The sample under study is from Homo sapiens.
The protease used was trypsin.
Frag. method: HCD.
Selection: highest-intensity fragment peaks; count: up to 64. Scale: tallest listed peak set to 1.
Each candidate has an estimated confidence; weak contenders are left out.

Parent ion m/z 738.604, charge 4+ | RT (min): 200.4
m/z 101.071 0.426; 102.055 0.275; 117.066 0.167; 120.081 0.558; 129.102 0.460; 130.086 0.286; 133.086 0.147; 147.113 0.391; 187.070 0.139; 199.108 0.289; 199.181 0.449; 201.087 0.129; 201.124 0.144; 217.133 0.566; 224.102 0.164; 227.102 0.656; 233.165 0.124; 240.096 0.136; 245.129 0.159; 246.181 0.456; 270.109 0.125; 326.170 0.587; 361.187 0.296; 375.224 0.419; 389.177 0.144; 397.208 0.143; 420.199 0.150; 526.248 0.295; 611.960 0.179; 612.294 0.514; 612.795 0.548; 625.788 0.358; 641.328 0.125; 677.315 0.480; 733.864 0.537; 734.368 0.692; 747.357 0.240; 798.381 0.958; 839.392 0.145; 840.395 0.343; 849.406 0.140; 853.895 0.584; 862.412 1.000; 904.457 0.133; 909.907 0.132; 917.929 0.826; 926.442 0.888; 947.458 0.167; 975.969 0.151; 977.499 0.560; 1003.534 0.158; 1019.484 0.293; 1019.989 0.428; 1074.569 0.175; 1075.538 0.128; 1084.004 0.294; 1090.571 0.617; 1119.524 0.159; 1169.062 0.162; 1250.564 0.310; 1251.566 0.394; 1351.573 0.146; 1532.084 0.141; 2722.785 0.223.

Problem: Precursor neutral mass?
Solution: The value is 2950.387 Da, the product of (m/z − 1.00728) and 4.

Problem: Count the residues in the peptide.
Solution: Residue count: 26.

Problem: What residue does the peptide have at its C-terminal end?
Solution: Lysine (K)

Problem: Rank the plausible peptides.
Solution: GSPFPEVAESVQQELESYRAQEDEVK, near certain

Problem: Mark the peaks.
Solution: y14^2 at 862.412, y13^2 at 798.381, y15^2 at 926.442, y15-NH3^2 at 917.929, y12^2+i at 734.368, int(PE) at 227.102, int(PEV) at 326.170, y14-NH3^2 at 853.895, int(PF-CO) at 217.133, imm F at 120.081, y10^2 at 612.795, y12^2 at 733.864, y11^2 at 677.315, y1-H2O at 129.102, y2 at 246.181, y17^2+i at 1019.989, imm Q at 101.071, y3 at 375.224, y1 at 147.113, a4 at 361.187, int(PEVAE) at 526.248, y18^2 at 1084.004, y17^2 at 1019.484, int(PE-CO) at 199.108, y1-NH3 at 130.086, imm E at 102.055, y6 at 747.357, a2 at 117.066, b3-H2O at 224.102, y20^2 at 1169.062, y19^2 at 1119.524, int(PF) at 245.129, y16^2 at 975.969, b4 at 389.177, int(PEVA) at 397.208, int(AE) at 201.087, int(PFPEVA) at 641.328

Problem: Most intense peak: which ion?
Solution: The signal at m/z 862.412 is annotated y14^2: the last 14 residues (QELESYRAQEDEVK), charge 2+.

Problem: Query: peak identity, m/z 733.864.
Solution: Ion y12^2 is the peak at m/z 733.864: the last 12 residues (LESYRAQEDEVK), charge 2+.

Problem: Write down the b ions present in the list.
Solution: b4.